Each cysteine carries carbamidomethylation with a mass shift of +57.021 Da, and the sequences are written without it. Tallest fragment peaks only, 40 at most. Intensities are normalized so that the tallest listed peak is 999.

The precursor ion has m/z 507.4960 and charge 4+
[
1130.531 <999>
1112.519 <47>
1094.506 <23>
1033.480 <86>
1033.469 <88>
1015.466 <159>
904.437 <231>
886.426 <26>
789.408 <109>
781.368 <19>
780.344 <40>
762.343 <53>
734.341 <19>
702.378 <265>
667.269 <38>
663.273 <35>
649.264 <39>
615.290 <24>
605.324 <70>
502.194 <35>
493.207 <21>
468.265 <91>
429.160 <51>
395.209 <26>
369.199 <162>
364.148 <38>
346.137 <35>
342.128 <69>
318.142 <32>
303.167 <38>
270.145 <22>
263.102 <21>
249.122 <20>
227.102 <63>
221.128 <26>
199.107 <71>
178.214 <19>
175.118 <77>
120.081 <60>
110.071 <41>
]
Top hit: FDTFSSLVPEDSPHVGHR [confident, 99%]
Molecular formula: C90H131N25O29
Precursor mass error: +0.2 ppm
Share of listed intensity explained: 89%
Bonds covered: 11 of 17
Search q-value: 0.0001
Identified fragments:
y1 +R	175.118
y3 +GH	369.199
y4 +V	468.265
y5 +H	605.324
y5²⁺	303.167
y6 +P	702.378
y7 +S	789.408
y7²⁺	395.209
y8 +D	904.437
y9 +E	1033.480
y10 +P	1130.531
b2 +FD	263.102
b3 +T	364.148
b14²⁺	780.344
y8-H2O	886.426
y9-H2O	1015.466
y10-H2O	1112.519
b3-H2O	346.137
b4-H2O	493.207
b6-H2O	667.269
internal PE-CO	199.107
internal TF-CO	221.128
internal PE	227.102
internal TF	249.122
internal PED	342.128
internal PEDS	429.160
internal PEDSPH	663.273
H immonium	110.071
F immonium	120.081

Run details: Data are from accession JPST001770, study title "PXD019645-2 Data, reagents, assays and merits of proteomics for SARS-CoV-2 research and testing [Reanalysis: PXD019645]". Proteins were subjected to digestion with trypsin. Instrument | Orbitrap Fusion Lumos.